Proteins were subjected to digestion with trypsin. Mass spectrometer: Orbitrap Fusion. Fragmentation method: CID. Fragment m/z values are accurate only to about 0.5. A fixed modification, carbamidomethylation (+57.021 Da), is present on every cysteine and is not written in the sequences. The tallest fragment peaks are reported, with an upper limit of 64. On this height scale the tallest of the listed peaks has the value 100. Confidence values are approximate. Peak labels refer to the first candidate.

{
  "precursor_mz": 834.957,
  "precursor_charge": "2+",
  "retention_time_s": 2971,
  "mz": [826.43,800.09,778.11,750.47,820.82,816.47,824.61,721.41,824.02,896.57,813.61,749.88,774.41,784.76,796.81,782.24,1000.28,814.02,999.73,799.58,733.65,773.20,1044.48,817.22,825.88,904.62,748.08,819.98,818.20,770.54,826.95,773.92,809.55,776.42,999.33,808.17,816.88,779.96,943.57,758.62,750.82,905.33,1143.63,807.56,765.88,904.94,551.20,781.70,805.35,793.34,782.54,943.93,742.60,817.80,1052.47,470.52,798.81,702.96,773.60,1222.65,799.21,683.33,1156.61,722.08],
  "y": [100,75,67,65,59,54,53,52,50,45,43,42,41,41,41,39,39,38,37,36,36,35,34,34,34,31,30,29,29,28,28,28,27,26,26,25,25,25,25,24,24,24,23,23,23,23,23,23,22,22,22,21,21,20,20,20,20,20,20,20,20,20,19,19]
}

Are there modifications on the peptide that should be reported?
Negative.

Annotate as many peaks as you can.
y14(2+) (721.41) | y8 (773.20) | y15(2+) (778.11) | prec-H2O(2+) (825.88) | b8 (896.57) | y10 (1044.48) | b10 (1052.47) | y11 (1143.63) | b12 (1222.65)

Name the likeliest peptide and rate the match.
NLINAVRDGVGLENGK [99%]

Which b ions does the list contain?
b8, b10 and b12.

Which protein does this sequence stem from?
NAD(P)-binding Rossmann-fold superfamily protein (At4g18810, F4JRN8), residues 238 to 253 (shared; other genes: 2).

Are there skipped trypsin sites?
Uncut after R7; total 1.